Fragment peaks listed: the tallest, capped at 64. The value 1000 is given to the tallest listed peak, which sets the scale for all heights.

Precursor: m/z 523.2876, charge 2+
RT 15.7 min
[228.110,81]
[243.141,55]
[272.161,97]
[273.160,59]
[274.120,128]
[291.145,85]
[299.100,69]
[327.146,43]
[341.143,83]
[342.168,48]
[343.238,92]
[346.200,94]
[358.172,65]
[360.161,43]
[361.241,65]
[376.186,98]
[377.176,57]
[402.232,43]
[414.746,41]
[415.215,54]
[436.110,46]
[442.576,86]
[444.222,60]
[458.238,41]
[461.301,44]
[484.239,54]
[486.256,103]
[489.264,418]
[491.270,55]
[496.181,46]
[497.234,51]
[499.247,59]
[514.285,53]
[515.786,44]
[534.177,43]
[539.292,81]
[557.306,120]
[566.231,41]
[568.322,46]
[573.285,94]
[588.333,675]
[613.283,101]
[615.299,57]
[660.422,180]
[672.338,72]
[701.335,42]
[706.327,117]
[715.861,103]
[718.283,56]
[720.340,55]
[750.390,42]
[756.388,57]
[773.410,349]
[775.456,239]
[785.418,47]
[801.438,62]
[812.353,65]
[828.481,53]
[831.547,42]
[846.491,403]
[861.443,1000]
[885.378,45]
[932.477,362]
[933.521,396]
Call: LASWVIDNK
Estimated confidence: 0.99
Next best: none in contention
Modifications: none
Calculated monoisotopic mass: 1044.5604 Da
Error: +0.2 ppm
Cleavages seen: 7 of 8
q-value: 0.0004
Source protein: AMP deaminase (AMD1, P15274)
Protein's organism: Saccharomyces cerevisiae
Observed mass: 1044.561 Da
Stretches of unproven order: N8-K9
Fragment matches: 376.186 y3; 489.264 y4; 588.333 y5; 861.443 y7; 932.477 y8; 272.161 b3; 458.238 b4; 557.306 b5; 785.418 b7; 358.172 y3-H2O; 539.292 b5-H2O; 514.285 prec-H2O^2+; 274.120 SW internal; 444.222 ASWV internal

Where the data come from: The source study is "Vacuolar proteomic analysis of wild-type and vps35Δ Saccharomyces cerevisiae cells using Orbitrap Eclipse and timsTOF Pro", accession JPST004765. The biological source of the sample is Saccharomyces cerevisiae. Label-free proteomics of vacuoles isolated from wild-type and vps35Δ (retromer-deficient) Saccharomyces cerevisiae BY4741 cells harvested at stationary phase. The aim is to identify retromer cargoes that accumulate on vacuoles when retromer fails and that promote vacuolar membrane curvature linked to lipid droplet degradation. Vacuoles isolated from stationary-phase yeast cells; label-free LC-MS/MS acquired on Orbitrap Eclipse and timsTOF Pro for cross-validation. Sample conditions: strain: BY4741; material: isolated vacuoles; genotype: wild type; time: stationary phase. The protease used was trypsin.